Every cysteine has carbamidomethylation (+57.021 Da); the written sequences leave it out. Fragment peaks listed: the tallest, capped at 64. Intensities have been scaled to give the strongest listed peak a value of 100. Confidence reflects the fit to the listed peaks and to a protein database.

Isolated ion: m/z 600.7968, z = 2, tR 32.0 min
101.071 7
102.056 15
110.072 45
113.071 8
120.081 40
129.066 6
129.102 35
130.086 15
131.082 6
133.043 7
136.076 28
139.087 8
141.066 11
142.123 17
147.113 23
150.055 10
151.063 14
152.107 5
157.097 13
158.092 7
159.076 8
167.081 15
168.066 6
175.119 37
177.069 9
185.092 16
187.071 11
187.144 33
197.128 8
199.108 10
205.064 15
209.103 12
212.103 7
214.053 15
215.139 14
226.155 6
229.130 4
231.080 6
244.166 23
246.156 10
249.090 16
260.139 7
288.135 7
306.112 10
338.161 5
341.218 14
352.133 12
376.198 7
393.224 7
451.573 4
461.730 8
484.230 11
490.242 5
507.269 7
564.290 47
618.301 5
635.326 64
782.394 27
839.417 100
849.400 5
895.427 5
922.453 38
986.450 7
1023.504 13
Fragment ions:
  175.119 y1 +R
  246.156 y2 +A
  393.224 y3 +F
  507.269 y4 +N
  564.290 y5 +G
  635.326 y6 +A
  782.394 y7 +F
  839.417 y8 +G
  986.450 y9 +M(+15.99)
  215.139 b2 +IT
  158.092 y1-NH3
  229.130 y2-NH3
  376.198 y3-NH3
  490.242 y4-NH3
  618.301 y6-NH3
  922.453 y9-CH4SO
  1023.504 y10-CH4SO
  197.128 b2-H2O
  187.144 a2
  101.071 int(AG-CO)
  129.066 int(AG)
  177.069 int(M(+15.99)G-CO)
  205.064 int(M(+15.99)G)
  231.080 int(TM(+15.99)-H2O)
  249.090 int(TM(+15.99))
  306.112 int(TM(+15.99)G)
  352.133 int(M(+15.99)GF)
  120.081 imm(F)
Hits:
1. ITM(+15.99)GFAGNFAR	99%
PTMs: oxidation on M3; Theoretical neutral mass: 1199.5757 Da; Share of listed intensity explained: 55%; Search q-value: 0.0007; Organism: Equus caballus; Neutral mass: 1199.579 Da; Residues whose order the peaks leave open: I1-T2

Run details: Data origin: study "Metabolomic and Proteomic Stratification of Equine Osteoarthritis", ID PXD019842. The origin of the sample is Equus caballus. Recorded for this sample: material: synovial fluid; extract: native (no depletion). The proteins were cleaved with trypsin. Measured on Q Exactive.